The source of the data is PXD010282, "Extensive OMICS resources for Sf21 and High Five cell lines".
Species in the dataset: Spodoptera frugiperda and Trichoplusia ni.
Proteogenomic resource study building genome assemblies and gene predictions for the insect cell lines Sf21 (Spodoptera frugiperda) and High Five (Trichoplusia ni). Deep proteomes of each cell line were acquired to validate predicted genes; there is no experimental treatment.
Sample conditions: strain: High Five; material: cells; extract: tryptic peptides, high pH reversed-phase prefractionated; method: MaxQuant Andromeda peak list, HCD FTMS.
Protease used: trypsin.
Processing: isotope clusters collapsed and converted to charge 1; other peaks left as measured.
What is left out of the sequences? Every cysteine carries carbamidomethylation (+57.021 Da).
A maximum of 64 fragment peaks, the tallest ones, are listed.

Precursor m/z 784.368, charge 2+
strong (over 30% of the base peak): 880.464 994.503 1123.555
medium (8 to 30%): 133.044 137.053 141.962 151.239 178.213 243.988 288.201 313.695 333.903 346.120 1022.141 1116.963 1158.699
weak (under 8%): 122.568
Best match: ANCVENPTHQEIR - fairly high
PTMs: only the fixed ones
Theoretical neutral mass: 1566.7209 Da
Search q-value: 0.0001
Protein: Signal recognition particle 19 kDa protein (LOC113500673, A0A7E5WA30)
Protein's organism: Trichoplusia ni
Observed mass: 1566.721 Da
Stretches of unproven order: A1-C3, P7-E11, I12-R13
Explained peaks: 288.201 is y2; 880.464 is y7; 994.503 is y8; 1123.555 is y9; 346.120 is b3; 133.044 is imm. C(cam)